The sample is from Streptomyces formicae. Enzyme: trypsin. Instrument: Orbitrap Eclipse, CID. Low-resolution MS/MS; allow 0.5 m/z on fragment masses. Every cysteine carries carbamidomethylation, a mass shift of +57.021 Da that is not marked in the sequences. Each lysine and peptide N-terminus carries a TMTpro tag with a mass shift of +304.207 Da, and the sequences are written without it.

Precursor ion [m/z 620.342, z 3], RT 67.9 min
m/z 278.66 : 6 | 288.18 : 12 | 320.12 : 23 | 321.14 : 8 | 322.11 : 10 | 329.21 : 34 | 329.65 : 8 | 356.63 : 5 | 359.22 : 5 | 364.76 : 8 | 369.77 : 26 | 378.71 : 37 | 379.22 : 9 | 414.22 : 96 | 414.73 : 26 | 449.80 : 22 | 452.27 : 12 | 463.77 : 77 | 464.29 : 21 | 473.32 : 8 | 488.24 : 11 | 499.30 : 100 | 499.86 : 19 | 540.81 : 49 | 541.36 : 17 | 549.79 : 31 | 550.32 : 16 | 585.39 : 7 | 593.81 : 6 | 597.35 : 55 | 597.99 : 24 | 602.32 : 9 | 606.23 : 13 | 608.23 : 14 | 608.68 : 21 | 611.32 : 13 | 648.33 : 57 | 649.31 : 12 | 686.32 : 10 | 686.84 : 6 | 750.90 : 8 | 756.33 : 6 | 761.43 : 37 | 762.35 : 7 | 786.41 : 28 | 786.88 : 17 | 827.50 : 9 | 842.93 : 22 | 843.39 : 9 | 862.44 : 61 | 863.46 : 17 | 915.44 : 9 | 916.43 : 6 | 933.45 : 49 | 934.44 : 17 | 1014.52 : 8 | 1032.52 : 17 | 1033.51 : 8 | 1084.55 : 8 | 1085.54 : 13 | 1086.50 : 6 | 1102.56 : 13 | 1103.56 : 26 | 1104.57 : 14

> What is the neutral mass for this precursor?
(m/z − 1.00728) × 3 = 1858.004 Da.

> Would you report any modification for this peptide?
Negative.

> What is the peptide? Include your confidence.
HNTVAVATICEALR [firm, 99%]

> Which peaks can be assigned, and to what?
b2^2+ = 278.66 | y2 = 288.18 | b3^2+ = 329.21 | y3 = 359.22 | b4^2+ = 378.71 | a1 = 414.22 | b6^2+ = 463.77 | y4 = 488.24 | b7^2+ = 499.30 | b8-H2O^2+ = 540.81 | b8^2+ = 549.79 | b9-H2O^2+ = 597.35 | y11^2+ = 602.32 | b9^2+ = 606.23 | y5 = 648.33 | y5 M+1 = 649.31 | b10^2+ = 686.32 | b11^2+ = 750.90 | b4 = 756.33 | y6 = 761.43 | y6 M+1 = 762.35 | b12^2+ = 786.41 | b5 = 827.50 | b13^2+ = 842.93 | y7 = 862.44 | y7 M+1 = 863.46 | y8-H2O = 915.44 | y8 = 933.45 | y8 M+1 = 934.44 | y9-H2O = 1014.52 | y9 = 1032.52 | y9 M+1 = 1033.51 | y10-H2O = 1085.54 | y10 = 1103.56 | y10 M+1 = 1104.57

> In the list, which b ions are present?
b2, b3, b4, b5, b6, b7, b8, b9, b10, b11, b12 and b13.

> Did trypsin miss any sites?
There are none.

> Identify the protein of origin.
Putative reductase (KY5_5288, A0A291QFL4), residues 80 to 93.